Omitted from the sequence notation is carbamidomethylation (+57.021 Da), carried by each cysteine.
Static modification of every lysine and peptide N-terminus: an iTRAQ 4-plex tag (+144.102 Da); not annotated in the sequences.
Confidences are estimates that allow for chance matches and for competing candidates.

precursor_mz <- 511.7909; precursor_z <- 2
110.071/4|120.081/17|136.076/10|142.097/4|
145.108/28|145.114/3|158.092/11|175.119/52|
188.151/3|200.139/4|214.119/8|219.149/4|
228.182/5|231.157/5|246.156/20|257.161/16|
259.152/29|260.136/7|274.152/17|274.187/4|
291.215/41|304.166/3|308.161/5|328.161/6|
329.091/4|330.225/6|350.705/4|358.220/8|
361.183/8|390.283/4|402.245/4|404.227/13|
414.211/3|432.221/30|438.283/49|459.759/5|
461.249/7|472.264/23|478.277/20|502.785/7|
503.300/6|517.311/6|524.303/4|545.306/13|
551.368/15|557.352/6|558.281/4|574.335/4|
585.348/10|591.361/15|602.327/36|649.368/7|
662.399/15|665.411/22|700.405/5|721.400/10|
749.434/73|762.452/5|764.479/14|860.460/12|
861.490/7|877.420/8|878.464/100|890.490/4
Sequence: ESAIGFVR
Match confidence: 99%
Other contenders: nothing close
Elemental formula: C43[13C]3H75N12[15N]O13; Calculated mass: 1021.5678 Da; Share of listed intensity explained: 46%; Cleavages seen: 7 of 7; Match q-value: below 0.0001; Protein match: Lactotransferrin (Ltf, P08071); Precursor neutral mass: 1021.567 Da
Identified fragments: 120.08 (F immonium), 145.11 (cleaved tag), 158.09 (y1-NH3), 175.12 (y1), 246.16 (a1), 257.16 (y2-NH3), 274.15 (b1), 274.19 (y2), 304.17 (int(GFV)), 361.18 (b2), 404.23 (a3), 414.21 (b3-H2O), 432.22 (b3), 461.25 (y4-NH3), 478.28 (y4), 502.79 (prec-H2O 2+), 517.31 (a4), 545.31 (b4), 574.34 (y5-NH3), 591.36 (y5), 602.33 (b5), 662.40 (y6), 749.43 (y7)

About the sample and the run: Source species: Mus musculus. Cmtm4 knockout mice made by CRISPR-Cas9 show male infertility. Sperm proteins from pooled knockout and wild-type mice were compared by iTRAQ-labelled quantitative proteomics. The proteins had been digested by trypsin. Mass spectrometer: Q Exactive.